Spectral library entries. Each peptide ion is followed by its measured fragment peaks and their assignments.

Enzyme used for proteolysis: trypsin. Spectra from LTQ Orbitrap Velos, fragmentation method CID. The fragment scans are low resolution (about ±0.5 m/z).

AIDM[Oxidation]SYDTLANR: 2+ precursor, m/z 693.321
289.16 <15> [y2]
300.14 <12> [b3]
360.13 <50> [y3]
473.35 <26> [y4]
534.32 <16> [b5]
568.51 <20>
574.39 <63> [y5]
575.30 <11> [y5 iso1]
578.25 <14>
578.98 <12>
583.46 <14>
587.19 <11>
592.57 <56>
601.49 <97> [y10^2]
612.68 <11>
622.22 <11>
626.01 <14>
627.32 <16>
628.40 <23>
630.41 <11>
632.60 <13>
633.56 <11>
636.00 <11>
649.56 <11>
652.51 <25>
657.47 <15>
658.39 <10>
661.10 <46>
661.86 <21>
662.97 <10>
664.16 <12>
666.11 <13>
667.05 <12>
670.65 <11>
671.57 <18>
672.33 <12>
674.57 <26>
675.50 <87>
676.42 <27>
679.31 <13> [b6-H2O]
681.18 <22>
684.11 <100> [parent-H2O^2]
684.82 <31>
727.44 <63>
756.47 <11>
777.79 <19>
809.15 <13>
812.42 <20> [b7]
852.47 <53> [y7]
853.56 <20> [y7 iso1]
877.57 <11>
913.38 <14> [b8]
939.50 <64> [y8]
940.52 <26> [y8 iso1]
946.24 <13>
1008.43 <31> [b9-H2O]
1026.52 <29> [b9]
1086.46 <16> [y9]
1087.54 <11> [y9 iso1]
1097.54 <19> [b10]
1141.69 <17>
1142.64 <10>
1201.59 <45> [y10]
1202.51 <14> [y10 iso1]
Reliability: confident

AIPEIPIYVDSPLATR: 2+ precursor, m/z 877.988
340.12 <4>
411.22 <2> [b4]
496.33 <2> [a5]
523.68 <1>
524.31 <7> [b5]
550.42 <1>
557.36 <1> [y5]
616.40 <2> [y11^2]
644.40 <2> [y6]
672.88 <3> [y12^2]
679.26 <1>
713.31 <1>
759.44 <3> [y7]
766.32 <2>
771.56 <1>
777.16 <3> [y14-H2O^2]
786.05 <100> [y14^2]
786.98 <1>
812.45 <1>
845.68 <1>
846.69 <1>
858.47 <4> [y8]
859.68 <4>
860.56 <3>
861.67 <1>
867.46 <5>
868.39 <1>
897.40 <1>
966.52 <2>
971.52 <1>
996.58 <2> [b9]
1021.54 <3> [y9]
1111.61 <1> [b10]
1134.66 <1>
1152.55 <4>
1153.58 <1>
1198.65 <1> [b11]
1231.72 <49> [y11]
1232.71 <14> [y11 iso1]
1299.64 <2>
1344.85 <2>
1570.88 <2>
Reliability: confident